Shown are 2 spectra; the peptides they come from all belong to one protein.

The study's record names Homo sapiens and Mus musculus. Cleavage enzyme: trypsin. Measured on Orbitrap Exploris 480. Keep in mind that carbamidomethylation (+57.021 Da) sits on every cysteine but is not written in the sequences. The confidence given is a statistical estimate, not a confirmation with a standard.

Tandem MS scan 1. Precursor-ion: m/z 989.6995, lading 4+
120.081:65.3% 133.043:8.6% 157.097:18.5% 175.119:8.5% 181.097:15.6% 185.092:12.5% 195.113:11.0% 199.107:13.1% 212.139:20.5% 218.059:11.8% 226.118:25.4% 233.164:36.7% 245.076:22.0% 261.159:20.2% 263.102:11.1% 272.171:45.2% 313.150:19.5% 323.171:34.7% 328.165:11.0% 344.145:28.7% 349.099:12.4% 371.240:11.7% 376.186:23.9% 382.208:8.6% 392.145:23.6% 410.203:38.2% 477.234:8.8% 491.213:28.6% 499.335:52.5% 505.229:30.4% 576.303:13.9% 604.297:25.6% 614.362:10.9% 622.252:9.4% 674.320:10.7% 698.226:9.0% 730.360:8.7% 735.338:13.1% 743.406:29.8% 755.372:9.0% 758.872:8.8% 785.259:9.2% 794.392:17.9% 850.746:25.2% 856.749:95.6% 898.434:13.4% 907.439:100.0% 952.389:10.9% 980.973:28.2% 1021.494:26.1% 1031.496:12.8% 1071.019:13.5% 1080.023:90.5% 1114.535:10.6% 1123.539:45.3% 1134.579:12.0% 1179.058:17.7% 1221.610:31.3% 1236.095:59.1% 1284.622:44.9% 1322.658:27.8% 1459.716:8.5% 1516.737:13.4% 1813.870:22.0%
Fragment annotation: 175.12 = y1; 272.17 = y2; 371.24 = y3; 499.34 = y4; 614.36 = y5; 743.41 = y6; 1021.49 = y8; 1134.58 = y9; 1221.61 = y10; 1322.66 = y11; 1459.72 = y12; 730.36 = y12²⁺; 1516.74 = y13; 758.87 = y13²⁺; 794.39 = y14²⁺; 1813.87 = y16; 907.44 = y16²⁺; 980.97 = y17²⁺; 1031.50 = y18²⁺; 1080.02 = y19²⁺; 1123.54 = y20²⁺; 1236.10 = y22²⁺; 1284.62 = y23²⁺; 856.75 = y23³⁺; 261.16 = b2; 376.19 = b3; 505.23 = b4; 604.30 = b5; 735.34 = b6; 952.39 = b8; 898.43 = y16-H2O²⁺; 1071.02 = y19-H2O²⁺; 1114.54 = y20-H2O²⁺; 1179.06 = y21-NH3²⁺; 233.16 = a2; 477.23 = a4; 576.30 = a5; 157.10 = internal SP-CO; 181.10 = internal PT-H2O; 185.09 = internal SP; 195.11 = internal PP; 199.11 = internal PT; 218.06 = internal GC; 226.12 = internal PQ; 245.08 = internal DE; 263.10 = internal FD; 313.15 = internal PQS; 323.17 = internal PPQ; 344.15 = internal DEV; 349.10 = internal MGC; 392.15 = internal FDE; 410.20 = internal SPPQ; 491.21 = internal FDEV; 120.08 = immonium F; 133.04 = immonium C(cam)
Interpretation: IFDEVMGCFSDSPPQSPTFPEAGHTSLYDEDKVPR
Est. probability: 0.99

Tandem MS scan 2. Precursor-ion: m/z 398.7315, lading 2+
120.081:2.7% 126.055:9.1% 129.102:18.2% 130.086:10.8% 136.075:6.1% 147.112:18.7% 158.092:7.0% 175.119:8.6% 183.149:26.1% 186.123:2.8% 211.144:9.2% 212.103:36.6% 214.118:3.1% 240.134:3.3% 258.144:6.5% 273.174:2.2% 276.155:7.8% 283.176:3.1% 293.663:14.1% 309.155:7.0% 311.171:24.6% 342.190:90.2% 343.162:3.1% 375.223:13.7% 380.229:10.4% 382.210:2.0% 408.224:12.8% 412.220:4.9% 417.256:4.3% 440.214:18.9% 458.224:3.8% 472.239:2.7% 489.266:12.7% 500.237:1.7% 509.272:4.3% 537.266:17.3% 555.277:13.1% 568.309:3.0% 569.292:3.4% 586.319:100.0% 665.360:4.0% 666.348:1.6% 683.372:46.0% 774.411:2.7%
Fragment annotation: 147.11 = y1; 276.16 = y2; 375.22 = y3; 489.27 = y4; 586.32 = y5; 293.66 = y5²⁺; 683.37 = y6; 342.19 = y6²⁺; 211.14 = b2; 129.10 = y1-H2O; 130.09 = y1-NH3; 258.14 = y2-H2O; 472.24 = y4-NH3; 568.31 = y5-H2O; 569.29 = y5-NH3; 665.36 = y6-H2O; 666.35 = y6-NH3; 183.15 = a2; 186.12 = internal NV-CO; 212.10 = internal PN; 214.12 = internal NV; 309.16 = internal PPN; 311.17 = internal PNV; 343.16 = internal NVE; 408.22 = internal PPNV; 440.21 = internal PNVE; 537.27 = internal PPNVE
Interpretation: IPPNVEK
Est. probability: 0.99

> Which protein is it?
Acetyl-CoA carboxylase 1 (ACACA, Q13085, Homo sapiens).